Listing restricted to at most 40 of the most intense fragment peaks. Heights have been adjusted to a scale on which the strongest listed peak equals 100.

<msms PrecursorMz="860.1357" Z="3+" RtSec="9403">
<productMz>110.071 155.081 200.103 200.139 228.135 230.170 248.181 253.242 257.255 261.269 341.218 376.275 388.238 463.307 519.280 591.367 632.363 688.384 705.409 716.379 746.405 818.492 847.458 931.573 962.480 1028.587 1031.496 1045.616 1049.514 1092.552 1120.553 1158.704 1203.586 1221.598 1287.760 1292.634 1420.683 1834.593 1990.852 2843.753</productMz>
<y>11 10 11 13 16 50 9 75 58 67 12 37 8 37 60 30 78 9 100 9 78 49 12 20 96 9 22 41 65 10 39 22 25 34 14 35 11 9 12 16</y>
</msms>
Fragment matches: 376.275 y1+ +K[TMT6plex] | 463.307 y2+ +S | 591.367 y3+ +Q | 705.409 y4+ +N | 818.492 y5+ +I | 931.573 y6+ +L | 1045.616 y7+ +N | 1158.704 y8+ +L | 388.238 b2+ +[TMT6plex]-AS | 519.280 b3+ +M | 632.363 b4+ +L | 746.405 b5+ +N | 847.458 b6+ +T | 962.480 b7+ +D | 1049.514 b8+ +S | 1120.553 b9+ +A | 1221.598 b10+ +T | 1292.634 b11+ +A | 1420.683 b12+ +Q | 688.384 y4-NH3+ | 1028.587 y7-NH3+ | 1031.496 b8-H2O+ | 1203.586 b10-H2O+ | 1092.552 a9+ | 200.103 internal AQ | 200.139 internal LN-CO | 228.135 internal LN | 341.218 internal LNL | 230.170 cleaved tag
Peptide: [TMT6plex]-ASMLNTDSATAQLNLINQSK[TMT6plex] - 0.99
Elemental formula: C103[13C]8H190N28[15N]2O37S
Calculated mass: 2577.3838 Da
Share of listed intensity explained: 78%
Bonds covered: 18 of 19
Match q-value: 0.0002
Source protein: Talin (MGAL_10B081162, A0A8B6F0P5)
Precursor neutral mass: 2577.385 Da

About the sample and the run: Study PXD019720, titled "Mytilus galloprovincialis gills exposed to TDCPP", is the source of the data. The sample under study is from Mytilus galloprovincialis. The proteins underwent trypsin digestion. MS used: LTQ Orbitrap Elite.